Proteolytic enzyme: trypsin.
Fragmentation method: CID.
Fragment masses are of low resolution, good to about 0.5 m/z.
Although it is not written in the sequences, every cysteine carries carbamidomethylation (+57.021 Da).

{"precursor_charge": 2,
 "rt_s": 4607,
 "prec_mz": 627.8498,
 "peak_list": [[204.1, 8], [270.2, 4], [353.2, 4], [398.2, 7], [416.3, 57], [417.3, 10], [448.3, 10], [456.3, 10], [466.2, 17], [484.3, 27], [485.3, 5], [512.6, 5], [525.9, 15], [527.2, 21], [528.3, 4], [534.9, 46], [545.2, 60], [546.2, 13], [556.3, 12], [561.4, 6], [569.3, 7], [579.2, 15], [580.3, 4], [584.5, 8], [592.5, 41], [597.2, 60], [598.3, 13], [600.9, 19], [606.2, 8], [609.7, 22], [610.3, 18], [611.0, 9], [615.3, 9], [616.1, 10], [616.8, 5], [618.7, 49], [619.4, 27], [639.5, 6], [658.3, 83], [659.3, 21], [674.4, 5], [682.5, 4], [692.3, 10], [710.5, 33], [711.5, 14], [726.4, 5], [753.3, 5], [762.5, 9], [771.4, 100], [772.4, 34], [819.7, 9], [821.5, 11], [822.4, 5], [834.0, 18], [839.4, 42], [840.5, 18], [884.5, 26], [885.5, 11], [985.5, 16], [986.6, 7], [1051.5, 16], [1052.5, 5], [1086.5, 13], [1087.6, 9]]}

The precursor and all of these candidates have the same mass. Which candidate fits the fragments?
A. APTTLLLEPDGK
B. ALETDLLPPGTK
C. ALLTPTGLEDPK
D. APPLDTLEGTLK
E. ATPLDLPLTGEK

Candidate A, APTTLLLEPDGK. Looking at matched b and y ions, we get 15 for A, 2 for B, 4 for C, 2 for D and 5 for E.

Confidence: secure
Peak labels:
204.1 y2
270.2 b3
353.2 b4-H2O
398.2 y4-H2O
416.3 y4
417.3 y4 isotope
456.3 a5
466.2 b5-H2O
484.3 b5
485.3 b5 isotope
527.2 y5-H2O
528.3 y5-H2O isotope
534.9 y10-H2O 2+
545.2 y5
546.2 y5 isotope
569.3 a6
579.2 b6-H2O
580.3 b6-H2O isotope
592.5 y11 2+
597.2 b6
598.3 b6 isotope
618.7 parent-H2O 2+
658.3 y6
659.3 y6 isotope
682.5 a7
710.5 b7
711.5 b7 isotope
753.3 y7-H2O
771.4 y7
772.4 y7 isotope
821.5 b8-H2O
822.4 b8-H2O isotope
839.4 b8
840.5 b8 isotope
884.5 y8
885.5 y8 isotope
985.5 y9
986.6 y9 isotope
1051.5 b10
1052.5 b10 isotope
1086.5 y10
1087.6 y10 isotope